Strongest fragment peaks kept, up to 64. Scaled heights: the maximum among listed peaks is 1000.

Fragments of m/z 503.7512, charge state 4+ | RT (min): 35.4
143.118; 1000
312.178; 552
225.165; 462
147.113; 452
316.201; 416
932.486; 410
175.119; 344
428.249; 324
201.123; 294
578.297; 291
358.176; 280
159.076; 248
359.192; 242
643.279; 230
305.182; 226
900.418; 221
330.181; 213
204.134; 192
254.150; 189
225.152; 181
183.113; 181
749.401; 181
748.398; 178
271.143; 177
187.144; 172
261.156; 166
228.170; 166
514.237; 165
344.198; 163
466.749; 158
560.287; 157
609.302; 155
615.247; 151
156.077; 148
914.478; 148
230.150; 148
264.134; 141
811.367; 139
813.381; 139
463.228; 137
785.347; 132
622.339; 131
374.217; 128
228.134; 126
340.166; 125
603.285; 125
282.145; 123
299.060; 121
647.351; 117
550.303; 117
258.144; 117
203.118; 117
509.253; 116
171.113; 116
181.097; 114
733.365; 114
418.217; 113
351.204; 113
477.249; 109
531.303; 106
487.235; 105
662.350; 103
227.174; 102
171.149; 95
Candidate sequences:
1) [Carbamidomethyl]-IGGDRNDITLSGLESDHR: 65%
Precursor neutral mass: 2010.976 Da
Identified fragments:
143.118; 1000 a1
312.178; 552 y2
225.165; 462 ?
147.113; 452 ?
316.201; 416 ?
932.486; 410 ?
175.119; 344 y1
428.249; 324 ?
201.123; 294 ?
578.297; 291 ?
358.176; 280 ?
159.076; 248 ?
359.192; 242 internal-TLSG
643.279; 230 y5
305.182; 226 ?
900.418; 221 y8
330.181; 213 ?
204.134; 192 ?
254.150; 189 ?
225.152; 181 ?
183.113; 181 ?
749.401; 181 ?
748.398; 178 ?
271.143; 177 ?
187.144; 172 ?
261.156; 166 ?
228.170; 166 ?
514.237; 165 y4
344.198; 163 ?
466.749; 158 ?
560.287; 157 ?
609.302; 155 ?
615.247; 151 ?
156.077; 148 ?
914.478; 148 ?
230.150; 148 ?
264.134; 141 ?
811.367; 139 ?
813.381; 139 y7
463.228; 137 ?
785.347; 132 b7
622.339; 131 ?
374.217; 128 ?
228.134; 126 b2
340.166; 125 ?
603.285; 125 ?
282.145; 123 ?
299.060; 121 ?
647.351; 117 ?
550.303; 117 ?
258.144; 117 internal-LSG
203.118; 117 ?
509.253; 116 ?
171.113; 116 b1
181.097; 114 ?
733.365; 114 ?
418.217; 113 ?
351.204; 113 ?
477.249; 109 ?
531.303; 106 ?
487.235; 105 ?
662.350; 103 ?
227.174; 102 ?
171.149; 95 ?

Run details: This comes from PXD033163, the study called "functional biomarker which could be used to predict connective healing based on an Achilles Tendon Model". The sample was obtained from Homo sapiens. Conditions of this sample: material: Achilles tendon biopsy; clinical group: acute Achilles tendon rupture; method: C18 nanoLC, Q Exactive HF, data-dependent HCD. The proteins had been digested by trypsin. Fragmentation mode: HCD.